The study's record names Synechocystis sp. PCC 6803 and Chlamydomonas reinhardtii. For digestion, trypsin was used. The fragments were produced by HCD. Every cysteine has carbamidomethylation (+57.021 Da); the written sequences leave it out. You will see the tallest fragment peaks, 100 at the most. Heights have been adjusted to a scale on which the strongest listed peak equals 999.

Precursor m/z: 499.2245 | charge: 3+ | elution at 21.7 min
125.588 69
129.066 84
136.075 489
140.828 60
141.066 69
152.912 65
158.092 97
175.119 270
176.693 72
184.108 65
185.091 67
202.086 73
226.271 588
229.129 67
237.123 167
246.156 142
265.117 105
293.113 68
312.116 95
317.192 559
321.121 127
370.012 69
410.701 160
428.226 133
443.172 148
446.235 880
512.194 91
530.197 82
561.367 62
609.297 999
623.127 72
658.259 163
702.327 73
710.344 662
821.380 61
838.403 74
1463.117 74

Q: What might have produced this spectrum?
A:
1. GM(ox)HTSQQTYEAAR, high

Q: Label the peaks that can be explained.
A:
175.119  y_1
246.156  y_2
317.192  y_3
446.235  y_4
609.297  y_5
710.344  y_6
838.403  y_7
443.172  b_4
530.197  b_5
658.259  b_6
158.092  y_1-NH3
229.129  y_2-NH3
428.226  y_4-H2O
821.380  y_7-NH3
410.701  y_7-H2O²⁺
141.066  b_2-CH4SO
512.194  b_5-H2O
321.121  b_6-NH3²⁺
237.123  internal-TY-CO
265.117  internal-TY
293.113  internal-YE
136.075  immonium Y

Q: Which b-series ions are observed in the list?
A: b4, b5 and b6.